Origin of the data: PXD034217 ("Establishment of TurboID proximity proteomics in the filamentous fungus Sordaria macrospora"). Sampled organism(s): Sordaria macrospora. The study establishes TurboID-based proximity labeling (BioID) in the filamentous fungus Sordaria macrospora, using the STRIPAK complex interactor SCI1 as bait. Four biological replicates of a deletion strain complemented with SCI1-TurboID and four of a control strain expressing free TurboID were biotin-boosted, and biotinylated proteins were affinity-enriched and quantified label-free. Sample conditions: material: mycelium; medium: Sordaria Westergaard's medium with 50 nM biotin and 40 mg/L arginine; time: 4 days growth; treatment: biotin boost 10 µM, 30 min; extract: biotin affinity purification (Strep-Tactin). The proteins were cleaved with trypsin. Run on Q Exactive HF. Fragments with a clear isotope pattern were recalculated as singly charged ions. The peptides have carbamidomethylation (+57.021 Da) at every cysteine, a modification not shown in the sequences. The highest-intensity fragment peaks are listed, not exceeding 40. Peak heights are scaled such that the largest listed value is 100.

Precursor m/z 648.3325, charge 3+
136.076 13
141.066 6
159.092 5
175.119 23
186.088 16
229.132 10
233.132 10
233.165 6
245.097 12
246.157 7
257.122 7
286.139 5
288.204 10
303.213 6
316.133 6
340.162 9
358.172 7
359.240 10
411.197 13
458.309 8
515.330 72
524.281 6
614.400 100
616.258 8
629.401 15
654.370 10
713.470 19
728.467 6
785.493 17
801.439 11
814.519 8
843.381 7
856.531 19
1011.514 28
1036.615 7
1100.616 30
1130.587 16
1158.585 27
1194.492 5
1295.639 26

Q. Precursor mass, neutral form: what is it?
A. Neutral mass: 1941.976 Da; formula: (m/z − 1.00728) × 3.

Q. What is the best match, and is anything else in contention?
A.
* GGAATALDNDENTVVGVIAR (99%)

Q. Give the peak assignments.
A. 175.119: y1, 186.088: b3, 229.132: y2-NH3, 246.157: y2, 257.122: b4, 340.162: b5-H2O, 358.172: b5, 359.240: y3, 411.197: b6-H2O, 458.309: y4, 515.330: y5, 524.281: b7-H2O, 614.400: y6, 713.470: y7, 814.519: y8

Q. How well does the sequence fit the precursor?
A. Calculated m/z: 648.3325; error: 0.0 ppm.